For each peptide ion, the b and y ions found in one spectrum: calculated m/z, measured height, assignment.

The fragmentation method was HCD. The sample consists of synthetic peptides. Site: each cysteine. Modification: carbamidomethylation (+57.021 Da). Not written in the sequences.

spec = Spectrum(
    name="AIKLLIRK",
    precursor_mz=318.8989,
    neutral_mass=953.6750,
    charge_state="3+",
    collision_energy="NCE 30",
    mzs=np.array([147.113, 185.128, 303.214, 313.223, 321.737, 385.784, 416.298, 426.307, 529.382, 642.466, 770.561]),
    intensities=np.array([60, 60, 160, 90, 120, 280, 350, 80, 680, 1000, 100]),
    annotation=["y1", "b2", "y2", "b3", "y5++", "y6++", "y3", "b4", "y4", "y5", "y6"]
)

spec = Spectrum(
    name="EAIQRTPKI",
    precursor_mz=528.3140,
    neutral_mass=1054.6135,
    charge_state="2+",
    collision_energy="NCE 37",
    mzs=np.array([132.102, 201.087, 260.197, 314.171, 350.193, 357.250, 371.732, 428.274, 458.297, 462.767, 463.793, 598.331, 614.398, 699.378, 742.457, 855.541, 924.526, 926.578]),
    intensities=np.array([100, 660, 140, 50, 20, 220, 120, 160, 60, 260, 100, 220, 330, 290, 1000, 550, 200, 130]),
    annotation=["y1", "b2", "y2", "b3", "b6++", "y3", "y6++", "y7++", "y4", "b8++", "y8++", "b5", "y5", "b6", "y6", "y7", "b8", "y8"]
)

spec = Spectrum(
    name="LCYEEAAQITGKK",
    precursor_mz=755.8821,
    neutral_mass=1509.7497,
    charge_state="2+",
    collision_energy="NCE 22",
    mzs=np.array([147.113, 274.122, 332.229, 433.277, 437.185, 546.361, 566.228, 619.325, 674.420, 695.271, 699.340, 745.457, 766.308, 816.494, 837.345, 945.536, 1074.579, 1078.487, 1179.535, 1237.642]),
    intensities=np.array([130, 1000, 180, 250, 190, 130, 140, 540, 200, 110, 630, 360, 90, 460, 90, 380, 440, 150, 90, 940]),
    annotation=["y1", "b2", "y3", "y4", "b3", "y5", "b4", "y11++", "y6", "b5", "y12++", "y7", "b6", "y8", "b7", "y9", "y10", "b9", "b10", "y11"]
)

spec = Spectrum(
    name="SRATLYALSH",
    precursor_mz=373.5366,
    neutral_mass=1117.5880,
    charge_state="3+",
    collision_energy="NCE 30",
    mzs=np.array([156.077, 208.616, 214.119, 243.109, 244.140, 295.650, 315.178, 356.193, 416.225, 427.230, 529.309, 590.293, 692.373, 763.410]),
    intensities=np.array([1000, 30, 20, 890, 70, 60, 70, 290, 730, 620, 930, 150, 160, 20]),
    annotation=["y1", "b4++", "y4++", "y2", "b2", "y5++", "b3", "y3", "b4", "y4", "b5", "y5", "b6", "b7"]
)

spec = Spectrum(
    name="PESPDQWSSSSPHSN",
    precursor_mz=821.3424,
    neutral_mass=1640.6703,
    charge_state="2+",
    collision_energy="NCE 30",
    mzs=np.array([133.061, 220.093, 227.103, 314.135, 357.152, 454.204, 526.214, 541.237, 628.269, 654.273, 664.779, 708.295, 711.800, 715.301, 755.316, 802.333, 840.352, 927.384, 988.412, 1116.470, 1188.480, 1231.497, 1328.550, 1415.582]),
    intensities=np.array([30, 50, 790, 1000, 240, 720, 230, 180, 190, 190, 350, 310, 240, 270, 170, 710, 140, 70, 450, 160, 80, 110, 500, 230]),
    annotation=["y1", "y2", "b2", "b3", "y3", "y4", "b5", "y5", "y6", "b6", "y12++", "y13++", "b13++", "y7", "b14++", "y8", "b7", "b8", "y9", "y10", "b11", "y11", "y12", "y13"]
)

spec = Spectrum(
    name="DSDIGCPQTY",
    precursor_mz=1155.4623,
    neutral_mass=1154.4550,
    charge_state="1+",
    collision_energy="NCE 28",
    mzs=np.array([283.129, 318.093, 411.187, 431.177, 488.199, 508.240, 648.229, 668.271, 725.292, 838.376, 873.341, 974.388]),
    intensities=np.array([20, 50, 40, 80, 60, 1000, 140, 80, 20, 20, 30, 40]),
    annotation=["y2", "b3", "y3", "b4", "b5", "y4", "b6", "y5", "y6", "y7", "b8", "b9"]
)

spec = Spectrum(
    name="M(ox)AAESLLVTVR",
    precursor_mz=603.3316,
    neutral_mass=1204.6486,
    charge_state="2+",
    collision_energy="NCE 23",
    mzs=np.array([175.119, 219.080, 274.187, 290.117, 375.235, 419.159, 474.303, 494.295, 506.192, 587.388, 619.276, 700.472, 732.360, 787.504, 831.428, 916.546, 932.476, 987.583, 1058.620]),
    intensities=np.array([120, 1000, 100, 590, 590, 430, 430, 10, 120, 480, 130, 210, 120, 490, 110, 560, 20, 500, 80]),
    annotation=["y1", "b2", "y2", "b3", "y3", "b4", "y4", "y9++", "b5", "y5", "b6", "y6", "b7", "y7", "b8", "y8", "b9", "y9", "y10"]
)

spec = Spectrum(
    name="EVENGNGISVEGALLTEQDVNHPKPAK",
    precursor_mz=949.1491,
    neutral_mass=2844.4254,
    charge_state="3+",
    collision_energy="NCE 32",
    mzs=np.array([147.113, 218.150, 229.118, 315.203, 339.208, 358.161, 443.298, 529.225, 540.350, 567.307, 677.409, 738.894, 791.452, 795.436, 830.954, 859.465, 890.521, 923.987, 973.521, 1005.548, 1017.037, 1073.579, 1102.089, 1133.606, 1159.111, 1187.622, 1244.643, 1262.649, 1309.164, 1363.696, 1476.781, 1589.865, 1660.902, 1717.923, 1846.966]),
    intensities=np.array([100, 70, 410, 1000, 40, 110, 110, 40, 850, 70, 180, 90, 240, 150, 90, 360, 300, 360, 260, 250, 780, 130, 200, 280, 90, 160, 150, 510, 60, 950, 470, 210, 40, 190, 110]),
    annotation=["y1", "y2", "b2", "y3", "y6++", "b3", "y4", "b5", "y5", "y10++", "y6", "y13++", "y7", "y14++", "y15++", "y16++", "y8", "y17++", "y18++", "y9", "y19++", "y20++", "y21++", "y10", "y22++", "y23++", "y24++", "y11", "y25++", "y12", "y13", "y14", "y15", "y16", "y17"]
)

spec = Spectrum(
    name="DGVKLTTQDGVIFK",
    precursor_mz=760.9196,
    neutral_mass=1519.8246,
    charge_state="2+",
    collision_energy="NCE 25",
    mzs=np.array([147.113, 272.124, 294.181, 400.219, 407.265, 513.303, 563.355, 614.351, 625.361, 703.406, 907.488, 958.484, 1008.536, 1114.574, 1121.620, 1227.658, 1249.715]),
    intensities=np.array([375, 250, 500, 125, 250, 375, 375, 125, 750, 1000, 250, 250, 875, 375, 625, 375, 125]),
    annotation=["y1", "b3", "y2", "b4", "y3", "b5", "y5", "b6", "y11++", "y13++", "y8", "b9", "y9", "b11", "y10", "b12", "y11"]
)

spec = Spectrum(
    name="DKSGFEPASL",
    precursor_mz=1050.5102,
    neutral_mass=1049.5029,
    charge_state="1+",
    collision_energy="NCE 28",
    mzs=np.array([219.134, 244.129, 290.171, 331.161, 387.224, 388.183, 516.266, 535.251, 663.335, 664.294, 720.356, 761.346, 807.388, 832.384, 919.416, 935.483]),
    intensities=np.array([20, 30, 20, 20, 390, 10, 100, 90, 10, 1000, 20, 40, 80, 220, 190, 80]),
    annotation=["y2", "b2", "y3", "b3", "y4", "b4", "y5", "b5", "y6", "b6", "y7", "b7", "y8", "b8", "b9", "y9"]
)